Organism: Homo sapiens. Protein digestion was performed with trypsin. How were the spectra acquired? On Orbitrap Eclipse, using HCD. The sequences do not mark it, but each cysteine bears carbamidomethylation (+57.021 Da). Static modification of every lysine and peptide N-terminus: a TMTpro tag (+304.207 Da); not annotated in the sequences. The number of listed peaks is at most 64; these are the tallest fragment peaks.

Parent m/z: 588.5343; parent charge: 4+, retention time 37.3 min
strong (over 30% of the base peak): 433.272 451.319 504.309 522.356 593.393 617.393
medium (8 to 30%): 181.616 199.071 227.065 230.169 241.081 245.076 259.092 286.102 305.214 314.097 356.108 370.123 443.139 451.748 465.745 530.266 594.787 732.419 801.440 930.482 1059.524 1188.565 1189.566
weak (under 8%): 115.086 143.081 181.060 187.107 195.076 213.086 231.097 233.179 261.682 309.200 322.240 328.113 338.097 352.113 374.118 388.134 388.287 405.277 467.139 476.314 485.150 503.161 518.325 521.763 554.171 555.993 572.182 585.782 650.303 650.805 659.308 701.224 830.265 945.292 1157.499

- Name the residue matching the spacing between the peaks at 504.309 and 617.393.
  The gap is 113.084, which matches leucine or isoleucine (L/I), residue mass 113.084.

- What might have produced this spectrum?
  QALDS[Phospho]EEEEEDVAAK (near certain, 99%)

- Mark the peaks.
  451.319 = y1, 522.356 = y2, 504.309 = b2, 617.393 = b3, 593.393 = y3, 433.272 = b1, 241.081 = internal-EE-H2O, 259.092 = internal-EE, 930.482 = b6-H3PO4, 732.419 = b4, 1059.524 = b7-H3PO4, 356.108 = internal-EED-H2O, 305.214 = cleaved tag, 801.440 = b5-H3PO4, 370.123 = internal-EEE-H2O, 1189.566 = b8-H3PO4 M+1, 1188.565 = b8-H3PO4, 227.065 = internal-ED-H2O, 245.076 = internal-ED, 476.314 = a2, 374.118 = internal-EED, 261.682 = y2²⁺, 231.097 = internal-EE-CO, 405.277 = a1, 388.134 = internal-EEE, 115.086 = internal-AA-CO, 503.161 = internal-EEED, 1157.499 = b7, 143.081 = internal-AA

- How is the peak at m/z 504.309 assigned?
  What appears at m/z 504.309 is b2, namely the first 2 residues (QA), charge 1+.

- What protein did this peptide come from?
  Reticulophagy regulator 2 (RETREG2, Q8NC44), residues 381 to 395.